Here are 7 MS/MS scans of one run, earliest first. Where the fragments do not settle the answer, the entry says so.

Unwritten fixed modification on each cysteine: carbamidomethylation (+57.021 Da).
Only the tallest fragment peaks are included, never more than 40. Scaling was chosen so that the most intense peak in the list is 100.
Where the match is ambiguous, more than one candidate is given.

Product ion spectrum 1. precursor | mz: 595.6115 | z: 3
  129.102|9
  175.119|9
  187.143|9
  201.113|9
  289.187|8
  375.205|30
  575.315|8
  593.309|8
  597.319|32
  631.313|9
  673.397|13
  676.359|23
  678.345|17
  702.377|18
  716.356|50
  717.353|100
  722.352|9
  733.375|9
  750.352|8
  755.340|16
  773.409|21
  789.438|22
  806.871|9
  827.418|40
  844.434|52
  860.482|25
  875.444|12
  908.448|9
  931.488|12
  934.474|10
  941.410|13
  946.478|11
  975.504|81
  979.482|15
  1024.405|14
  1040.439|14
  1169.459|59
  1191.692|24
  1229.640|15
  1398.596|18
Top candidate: TATITKEGCDDAFPMK [probable, 90%]
Protein match: Elongation factor Tu, chloroplastic (CHLRE_12g516200v5, A8JHX9)
Labelled peaks: 129.10 -> y1-H2O+, 375.21 -> y3+, 593.31 -> y5+, 806.87 -> y14++, 1169.46 -> y10+, 1398.60 -> y12+

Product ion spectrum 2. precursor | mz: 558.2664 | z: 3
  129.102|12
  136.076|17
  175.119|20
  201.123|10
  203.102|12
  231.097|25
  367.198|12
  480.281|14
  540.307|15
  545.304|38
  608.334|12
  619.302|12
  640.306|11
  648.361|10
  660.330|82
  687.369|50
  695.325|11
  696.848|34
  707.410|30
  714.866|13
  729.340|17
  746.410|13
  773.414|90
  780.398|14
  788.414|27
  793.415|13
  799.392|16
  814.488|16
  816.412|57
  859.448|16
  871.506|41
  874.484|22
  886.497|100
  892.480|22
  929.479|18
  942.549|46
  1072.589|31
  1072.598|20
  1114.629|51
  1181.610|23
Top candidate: TQDTDGYNAVQIGYK [probable, 90%]
Protein match: Large ribosomal subunit protein uL3c (CHLRE_48g761197v5, A8JE35)
Labelled peaks: 129.10 -> y1-H2O+, 136.08 -> Imm-Y, 367.20 -> y3+, 480.28 -> y4+, 608.33 -> y5+, 707.41 -> y6+, 892.48 -> y8+
Likely also present: TEIIDGEALR, 2+, precursor 558.80. Ions: 175.12 -> y1+, 231.10 -> b2+, 545.30 -> y5+, 660.33 -> y6+, 773.41 -> y7+, 886.50 -> y8+

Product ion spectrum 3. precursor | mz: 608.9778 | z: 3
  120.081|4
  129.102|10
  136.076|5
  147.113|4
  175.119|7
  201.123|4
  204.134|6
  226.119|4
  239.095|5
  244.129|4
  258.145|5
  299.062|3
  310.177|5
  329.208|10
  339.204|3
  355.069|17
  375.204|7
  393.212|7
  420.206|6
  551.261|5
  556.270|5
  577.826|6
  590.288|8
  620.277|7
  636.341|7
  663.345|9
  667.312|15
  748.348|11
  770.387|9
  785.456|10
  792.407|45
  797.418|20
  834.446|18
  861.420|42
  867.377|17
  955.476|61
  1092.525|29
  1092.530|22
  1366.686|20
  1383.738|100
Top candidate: TGQTVFVHYTGTLTDGK [probable, 90%]
Protein match: peptidylprolyl isomerase (CHLRE_13g586300v5, A8HUK0)
Labelled peaks: 120.08 -> Imm-F, 129.10 -> y1-H2O+, 136.08 -> Imm-Y, 147.11 -> y1+, 204.13 -> y2+, 258.15 -> y5-H2O++, 420.21 -> y4+, 792.41 -> y8+, 955.48 -> y9+, 1092.53 -> y10+

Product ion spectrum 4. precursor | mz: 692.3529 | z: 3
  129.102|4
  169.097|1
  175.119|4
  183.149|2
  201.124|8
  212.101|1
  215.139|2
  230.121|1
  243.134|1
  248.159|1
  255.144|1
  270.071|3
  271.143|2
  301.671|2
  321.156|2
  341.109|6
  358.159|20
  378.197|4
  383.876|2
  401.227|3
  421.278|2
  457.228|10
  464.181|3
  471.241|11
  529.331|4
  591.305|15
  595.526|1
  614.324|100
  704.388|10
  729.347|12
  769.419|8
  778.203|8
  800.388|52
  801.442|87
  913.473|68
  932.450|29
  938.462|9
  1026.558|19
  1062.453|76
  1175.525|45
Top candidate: SGRPNYEEELVPLGGVSGSK [probable, 90%]
Protein match: Major facilitator superfamily (MFS) profile domain-containing protein (CHLRE_12g503000v5, A8IJH7)
Labelled peaks: 129.10 -> y1-H2O+, 378.20 -> y4+, 401.23 -> y9++, 471.24 -> internal-EELV, 591.31 -> y7+, 704.39 -> y8+, 801.44 -> y9+, 1062.45 -> b9+, 1175.53 -> b10+

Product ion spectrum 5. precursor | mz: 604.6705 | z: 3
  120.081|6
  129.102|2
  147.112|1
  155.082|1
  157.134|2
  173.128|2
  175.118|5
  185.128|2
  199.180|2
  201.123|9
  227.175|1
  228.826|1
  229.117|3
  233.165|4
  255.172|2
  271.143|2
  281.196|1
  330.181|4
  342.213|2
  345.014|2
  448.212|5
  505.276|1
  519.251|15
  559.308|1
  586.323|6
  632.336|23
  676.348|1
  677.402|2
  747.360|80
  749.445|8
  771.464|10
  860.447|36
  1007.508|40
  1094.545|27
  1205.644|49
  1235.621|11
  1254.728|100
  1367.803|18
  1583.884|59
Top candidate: DLSELPAGAIVGSASLRR [possible, 60%]
Labelled peaks: 175.12 -> y1+, 201.12 -> a2+, 229.12 -> b2+, 1254.73 -> y13+, 1367.80 -> y14+, 1583.88 -> y16+
Likely also present: ISFIDLAGSER, 2+, precursor 604.32. Ions: 448.21 -> y4+, 519.25 -> y5+, 632.34 -> y6+, 747.36 -> y7+, 860.45 -> y8+, 1007.51 -> y9+, 1094.55 -> y10+

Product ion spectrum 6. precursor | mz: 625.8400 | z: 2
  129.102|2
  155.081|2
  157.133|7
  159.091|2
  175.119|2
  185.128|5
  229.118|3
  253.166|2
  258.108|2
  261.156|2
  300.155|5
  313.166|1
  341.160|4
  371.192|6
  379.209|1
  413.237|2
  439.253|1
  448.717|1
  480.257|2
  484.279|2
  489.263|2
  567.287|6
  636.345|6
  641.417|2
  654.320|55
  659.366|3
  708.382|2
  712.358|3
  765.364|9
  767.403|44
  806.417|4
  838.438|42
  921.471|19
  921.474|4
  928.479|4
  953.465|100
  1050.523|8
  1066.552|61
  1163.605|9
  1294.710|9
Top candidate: AIIDAISSTFGR [confident, 99%]
Labelled peaks: 157.13 -> a2+, 175.12 -> y1+, 185.13 -> b2+, 229.12 -> internal-ID, 300.16 -> internal-IDA, 379.21 -> y3+, 413.24 -> b4+, 480.26 -> y4+, 484.28 -> b5+, 567.29 -> y5+, 654.32 -> y6+, 767.40 -> y7+, 838.44 -> y8+, 953.47 -> y9+, 1066.55 -> y10+

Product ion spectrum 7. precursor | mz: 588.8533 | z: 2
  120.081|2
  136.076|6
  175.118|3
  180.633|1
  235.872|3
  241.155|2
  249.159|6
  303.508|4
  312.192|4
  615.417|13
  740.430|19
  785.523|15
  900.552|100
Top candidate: YLDAVLTILR [probable, 90%]
Protein match: Importin N-terminal domain-containing protein (CHLRE_01g034000v5, A0A2K3E702)
Labelled peaks: 136.08 -> Imm-Y, 175.12 -> y1+, 249.16 -> a2+, 615.42 -> y5+, 785.52 -> y7+, 900.55 -> y8+

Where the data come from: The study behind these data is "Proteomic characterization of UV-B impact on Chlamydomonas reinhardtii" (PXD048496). Sample: Chlamydomonas reinhardtii. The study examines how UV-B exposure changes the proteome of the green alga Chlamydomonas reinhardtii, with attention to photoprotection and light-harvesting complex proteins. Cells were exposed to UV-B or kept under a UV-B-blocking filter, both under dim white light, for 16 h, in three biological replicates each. Conditions of this sample: material: cells, membrane-enriched pellet; treatment: UV-B; time: 16 h; medium: High Salt Medium. Peptides were produced with trypsin as the protease. MS/MS acquired on Q Exactive HF.